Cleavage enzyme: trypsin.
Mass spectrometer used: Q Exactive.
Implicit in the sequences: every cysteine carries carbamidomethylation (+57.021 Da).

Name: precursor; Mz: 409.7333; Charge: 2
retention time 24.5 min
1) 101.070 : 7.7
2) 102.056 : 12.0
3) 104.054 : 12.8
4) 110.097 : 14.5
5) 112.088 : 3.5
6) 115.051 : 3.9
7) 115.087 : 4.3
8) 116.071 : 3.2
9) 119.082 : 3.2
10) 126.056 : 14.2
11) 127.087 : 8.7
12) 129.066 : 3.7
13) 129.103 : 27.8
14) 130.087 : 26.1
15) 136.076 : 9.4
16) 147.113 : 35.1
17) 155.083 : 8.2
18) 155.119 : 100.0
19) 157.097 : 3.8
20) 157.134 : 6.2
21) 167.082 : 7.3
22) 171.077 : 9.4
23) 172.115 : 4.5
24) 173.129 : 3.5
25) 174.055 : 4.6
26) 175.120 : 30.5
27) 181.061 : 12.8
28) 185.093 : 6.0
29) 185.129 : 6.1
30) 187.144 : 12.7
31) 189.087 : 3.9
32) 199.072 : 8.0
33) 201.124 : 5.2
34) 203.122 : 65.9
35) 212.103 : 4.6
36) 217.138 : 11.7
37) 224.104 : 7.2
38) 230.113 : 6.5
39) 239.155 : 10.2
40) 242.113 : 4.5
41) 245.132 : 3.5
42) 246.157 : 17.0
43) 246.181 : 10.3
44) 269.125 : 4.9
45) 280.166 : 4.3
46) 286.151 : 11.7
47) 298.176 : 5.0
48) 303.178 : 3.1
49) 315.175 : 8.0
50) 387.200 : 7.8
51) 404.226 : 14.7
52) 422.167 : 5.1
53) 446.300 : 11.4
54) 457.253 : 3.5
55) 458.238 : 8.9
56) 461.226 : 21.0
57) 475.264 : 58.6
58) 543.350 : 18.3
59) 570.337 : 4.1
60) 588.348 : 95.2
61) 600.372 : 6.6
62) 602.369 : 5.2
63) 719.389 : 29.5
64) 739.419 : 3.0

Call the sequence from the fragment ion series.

With m/z 409.7333 and charge 2+, the precursor has a neutral mass of 817.452 Da.

For the y series, read from the C-terminus and start from water plus a proton (19.018):
y1 175.120: +156.102 = R
y2 303.178: +128.058 = Q
y3 404.226: +101.048 = T
y4 475.264: +71.038 = A
y5 588.348: +113.084 = L/I
y6 719.389: +131.041 = M
How far from the last y ion to MH+? 99.07 = V

Matched to VMIATQR, 817.448 Da calc. The ladders do not distinguish L from I.

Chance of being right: 0.99
Annotation:
imm. Q: 101.07
imm. M: 104.05
imm. R-NH3: 112.09
y1+: 175.12
a2+: 203.12
y2-NH3+: 286.15
y2+: 303.18
y3-NH3+: 387.20
y3+: 404.23
y4-H2O+: 457.25
y4-NH3+: 458.24
y4+: 475.26
y5-H2O+: 570.34
y5+: 588.35
y6+: 719.39